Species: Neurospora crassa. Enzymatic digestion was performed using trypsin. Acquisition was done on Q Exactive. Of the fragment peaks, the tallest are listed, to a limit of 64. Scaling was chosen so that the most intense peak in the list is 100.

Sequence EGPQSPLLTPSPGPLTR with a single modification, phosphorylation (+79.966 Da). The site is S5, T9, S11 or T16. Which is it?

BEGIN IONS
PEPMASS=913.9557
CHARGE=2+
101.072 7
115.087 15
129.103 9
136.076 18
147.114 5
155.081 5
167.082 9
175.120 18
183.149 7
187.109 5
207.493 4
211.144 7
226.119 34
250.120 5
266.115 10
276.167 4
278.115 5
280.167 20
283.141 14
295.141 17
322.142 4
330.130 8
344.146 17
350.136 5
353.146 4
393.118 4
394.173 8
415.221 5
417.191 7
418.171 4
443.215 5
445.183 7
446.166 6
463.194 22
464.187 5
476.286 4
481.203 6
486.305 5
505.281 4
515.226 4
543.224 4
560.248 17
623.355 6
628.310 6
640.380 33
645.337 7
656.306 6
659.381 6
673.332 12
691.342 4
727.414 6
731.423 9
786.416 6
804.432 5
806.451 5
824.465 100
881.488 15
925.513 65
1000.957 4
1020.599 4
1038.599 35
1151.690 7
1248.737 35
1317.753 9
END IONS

The modification lies on S5, hence EGPQS(+79.97)PLLTPSPGPLTR. Agreement with y(9) at 925.513, y(10) at 1038.599 and y(12) at 1248.737 is found for S5 but not for T9. For y(8) at 824.465, y(9) at 925.513 and y(10) at 1038.599, S5 gives a match and placement on S11 gives none. With the modification on S5 there is a fit to y(8) at 824.465, y(9) at 925.513 and y(10) at 1038.599; with it on T16 there is not.

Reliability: 99%
Identified fragments: [(824.465, "y(8)"), (925.513, "y(9)"), (1038.599, "y(10)"), (1248.737, "y(12)"), (226.119, "int PQ"), (640.380, "y(6)"), (175.120, "y(1)"), (283.141, "int GPQ"), (266.115, "b(3)-H2O"), (1317.753, "y(13)-H3PO4"), (394.173, "b(4)-H2O"), (183.149, "int PL-CO"), (211.144, "int PL"), (1151.690, "y(11)"), (101.072, "imm. Q"), (481.203, "b(5)-H3PO4"), (623.355, "y(6)-NH3"), (659.381, "y(13)-H3PO4 2+"), (727.414, "y(7)"), (486.305, "y(4)"), (804.432, "b(8)-H3PO4"), (155.081, "int GP"), (806.451, "y(8)-H2O"), (691.342, "b(7)-H3PO4"), (276.167, "y(2)"), (393.118, "int PQS(+79.97)")]